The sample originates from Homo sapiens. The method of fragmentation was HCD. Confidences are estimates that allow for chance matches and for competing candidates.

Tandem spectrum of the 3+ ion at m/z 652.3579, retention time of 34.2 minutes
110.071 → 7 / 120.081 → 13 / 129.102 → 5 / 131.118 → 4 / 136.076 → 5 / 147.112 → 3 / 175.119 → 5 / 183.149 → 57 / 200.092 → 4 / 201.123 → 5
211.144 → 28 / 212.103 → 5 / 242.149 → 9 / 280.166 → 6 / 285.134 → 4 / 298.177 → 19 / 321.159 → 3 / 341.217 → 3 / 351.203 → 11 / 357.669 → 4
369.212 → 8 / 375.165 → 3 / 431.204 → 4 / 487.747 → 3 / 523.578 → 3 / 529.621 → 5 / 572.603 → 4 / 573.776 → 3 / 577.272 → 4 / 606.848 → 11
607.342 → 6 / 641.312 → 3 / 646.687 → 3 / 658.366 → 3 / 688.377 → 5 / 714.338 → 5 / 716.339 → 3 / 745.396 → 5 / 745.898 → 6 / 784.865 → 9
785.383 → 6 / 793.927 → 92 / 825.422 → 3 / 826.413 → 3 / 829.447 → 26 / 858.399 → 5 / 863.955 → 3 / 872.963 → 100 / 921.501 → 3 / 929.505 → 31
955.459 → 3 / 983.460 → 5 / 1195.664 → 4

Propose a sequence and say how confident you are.
PLSAPNYPTISRPLIC[+57.0215]R [0.99]

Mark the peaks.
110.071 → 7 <none> / 120.081 → 13 <none> / 129.102 → 5 <none> / 131.118 → 4 <none> / 136.076 → 5 <imm(Y)> / 147.112 → 3 <none> / 175.119 → 5 <y1> / 183.149 → 57 <a2> / 200.092 → 4 <none> / 201.123 → 5 <int. LS>
211.144 → 28 <b2> / 212.103 → 5 <int. PN> / 242.149 → 9 <none> / 280.166 → 6 <b3-18> / 285.134 → 4 <none> / 298.177 → 19 <b3> / 321.159 → 3 <none> / 341.217 → 3 <a4> / 351.203 → 11 <b4-18> / 357.669 → 4 <none>
369.212 → 8 <b4> / 375.165 → 3 <int. PNY> / 431.204 → 4 <y3-17> / 487.747 → 3 <none> / 523.578 → 3 <none> / 529.621 → 5 <none> / 572.603 → 4 <none> / 573.776 → 3 <none> / 577.272 → 4 <none> / 606.848 → 11 <y10^2+>
607.342 → 6 <none> / 641.312 → 3 <none> / 646.687 → 3 <p-17^3+> / 658.366 → 3 <y5> / 688.377 → 5 <y11^2+> / 714.338 → 5 <none> / 716.339 → 3 <none> / 745.396 → 5 <y12^2+> / 745.898 → 6 <b14-17^2+> / 784.865 → 9 <none>
785.383 → 6 <none> / 793.927 → 92 <y13^2+> / 825.422 → 3 <none> / 826.413 → 3 <none> / 829.447 → 26 <y14^2+> / 858.399 → 5 <none> / 863.955 → 3 <y15-18^2+> / 872.963 → 100 <y15^2+> / 921.501 → 3 <none> / 929.505 → 31 <y16^2+>
955.459 → 3 <none> / 983.460 → 5 <none> / 1195.664 → 4 <y10-17>

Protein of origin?
Fibulin-5 (FBLN5, Q9UBX5), residues 98 to 114.

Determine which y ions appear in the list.
y1, y5, y10, y11, y12, y13, y14, y15 and y16.

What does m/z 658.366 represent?
Ion: y5. m/z: 658.366. Corresponds to the last 5 residues (PLICR), charge 1+.